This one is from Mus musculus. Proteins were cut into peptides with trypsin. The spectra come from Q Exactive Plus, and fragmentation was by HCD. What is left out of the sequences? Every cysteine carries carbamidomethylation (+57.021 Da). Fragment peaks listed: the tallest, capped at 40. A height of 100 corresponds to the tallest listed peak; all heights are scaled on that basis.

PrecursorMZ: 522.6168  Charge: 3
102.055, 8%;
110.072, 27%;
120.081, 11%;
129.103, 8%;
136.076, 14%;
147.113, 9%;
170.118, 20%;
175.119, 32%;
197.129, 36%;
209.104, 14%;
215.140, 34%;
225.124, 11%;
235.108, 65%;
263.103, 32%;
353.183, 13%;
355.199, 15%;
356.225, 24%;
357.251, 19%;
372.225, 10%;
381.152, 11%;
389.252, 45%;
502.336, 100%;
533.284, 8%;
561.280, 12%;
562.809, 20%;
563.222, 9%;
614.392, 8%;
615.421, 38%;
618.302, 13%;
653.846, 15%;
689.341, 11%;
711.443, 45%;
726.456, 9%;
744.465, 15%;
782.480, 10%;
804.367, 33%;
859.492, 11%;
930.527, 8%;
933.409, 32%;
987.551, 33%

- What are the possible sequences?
  ELQAHGADELLK(+86.04)R, probable, 90%

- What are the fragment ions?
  [(502.336, "y3"), (389.252, "y2"), (615.421, "y4"), (215.140, "a2"), (804.367, "b8-H2O"), (987.551, "y8"), (175.119, "y1"), (933.409, "b9-H2O"), (110.072, "Imm-H"), (562.809, "y9²⁺"), (744.465, "y5"), (653.846, "y11-NH3²⁺"), (209.104, "internal-AH"), (353.183, "b3-H2O"), (618.302, "b6-H2O"), (561.280, "b5-H2O"), (859.492, "y6"), (689.341, "b7-H2O"), (225.124, "b2-H2O"), (381.152, "internal-HGAD"), (372.225, "y2-NH3"), (726.456, "y5-H2O"), (102.055, "a1"), (930.527, "y7")]

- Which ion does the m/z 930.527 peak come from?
  The peak at m/z 930.527 is assigned to y7, which represents the last 7 residues (ADELLKR), charge 1+.

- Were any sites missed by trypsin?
  There are none.

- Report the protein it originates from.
  Actin-related protein 2/3 complex subunit 2 (Arpc2, Q9CVB6), residues 66 to 78.

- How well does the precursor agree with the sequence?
  Error in ppm: +4.9 (calculated m/z 522.6142).